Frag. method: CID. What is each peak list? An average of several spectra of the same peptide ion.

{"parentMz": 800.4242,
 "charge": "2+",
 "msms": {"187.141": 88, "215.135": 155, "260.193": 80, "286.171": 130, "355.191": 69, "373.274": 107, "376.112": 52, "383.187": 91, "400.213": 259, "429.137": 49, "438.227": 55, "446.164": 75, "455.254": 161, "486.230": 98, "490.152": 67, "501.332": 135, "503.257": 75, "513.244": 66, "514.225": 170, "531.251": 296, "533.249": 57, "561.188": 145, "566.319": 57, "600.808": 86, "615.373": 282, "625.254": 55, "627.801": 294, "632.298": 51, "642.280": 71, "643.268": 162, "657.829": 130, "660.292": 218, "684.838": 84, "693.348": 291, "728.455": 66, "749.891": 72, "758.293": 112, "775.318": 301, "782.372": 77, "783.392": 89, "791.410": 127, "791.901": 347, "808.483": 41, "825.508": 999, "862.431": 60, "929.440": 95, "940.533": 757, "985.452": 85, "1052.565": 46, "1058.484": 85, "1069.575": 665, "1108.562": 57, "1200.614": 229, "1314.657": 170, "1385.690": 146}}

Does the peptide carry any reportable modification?
No, none to report.

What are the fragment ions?
187.141	a2
215.135	b2
260.193	y2
286.171	b3
373.274	y3
376.112	int. MED
383.187	b4-NH3
400.213	b4
446.164	int. ANME
490.152	int. NMED
501.332	y4
503.257	a5
513.244	b5-H2O
514.225	b5-NH3
531.251	b5
566.319	int. PINQI
600.808	y10^2
615.373	y5
632.298	a6
642.280	b6-H2O
643.268	b6-NH3
657.829	y11^2
660.292	b6
684.838	y12-NH3^2
693.348	y12^2
728.455	y6
749.891	y13^2
758.293	b7-NH3
775.318	b7
791.410	prec-H2O^2
791.901	prec-NH3^2
808.483	y7-NH3
825.508	y7
940.533	y8
985.452	b9
1069.575	y9
1200.614	y10
1314.657	y11
1385.690	y12

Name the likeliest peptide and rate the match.
TLANMEDPINQILK (99%)

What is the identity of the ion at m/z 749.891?
The annotation at m/z 749.891 is y13^2, which stands for the last 13 residues (LANMEDPINQILK), charge 2+.

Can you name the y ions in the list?
y2, y3, y4, y5, y6, y7, y8, y9, y10, y11, y12 and y13.

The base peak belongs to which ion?
m/z 825.508 is identified as y7, representing the last 7 residues (PINQILK), charge 1+.